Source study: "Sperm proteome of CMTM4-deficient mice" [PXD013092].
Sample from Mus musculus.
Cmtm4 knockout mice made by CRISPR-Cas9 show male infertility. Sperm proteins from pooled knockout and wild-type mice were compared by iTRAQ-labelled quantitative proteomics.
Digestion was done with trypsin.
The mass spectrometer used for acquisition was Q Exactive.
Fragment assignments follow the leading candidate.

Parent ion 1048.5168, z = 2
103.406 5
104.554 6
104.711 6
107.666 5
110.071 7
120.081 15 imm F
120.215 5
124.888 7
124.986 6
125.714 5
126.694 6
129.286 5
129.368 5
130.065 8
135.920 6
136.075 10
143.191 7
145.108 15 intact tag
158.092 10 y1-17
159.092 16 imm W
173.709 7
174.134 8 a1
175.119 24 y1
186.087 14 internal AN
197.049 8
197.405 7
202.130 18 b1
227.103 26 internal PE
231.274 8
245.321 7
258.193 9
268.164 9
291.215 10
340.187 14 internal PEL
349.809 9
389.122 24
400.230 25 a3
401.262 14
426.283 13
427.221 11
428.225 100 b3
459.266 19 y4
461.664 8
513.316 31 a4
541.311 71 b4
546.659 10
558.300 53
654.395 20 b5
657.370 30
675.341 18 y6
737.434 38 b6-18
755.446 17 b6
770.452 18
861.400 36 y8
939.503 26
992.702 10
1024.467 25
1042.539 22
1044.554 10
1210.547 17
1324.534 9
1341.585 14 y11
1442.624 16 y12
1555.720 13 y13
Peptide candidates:
* [iTRAQ4plex]-GPELLTM[Oxidation]WFGESEANVR [0.90]
* [iTRAQ4plex]-GPELLTMW[Oxidation]FGESEANVR [0.05]
Same sequence; the site is what is uncertain.
Mods: an iTRAQ 4-plex tag on the N-terminus and oxidation on M7; Formula: C90[13C]3H142N23[15N]O29S; Precursor error: +1.2 ppm; Explained intensity: 55%; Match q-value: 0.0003; From protein: Transitional endoplasmic reticulum ATPase (Vcp, Q01853); Residues: 544-560; Residues whose order the peaks leave open: P2-E3, M7-F9, G10-E11, S12-E13, A14-V16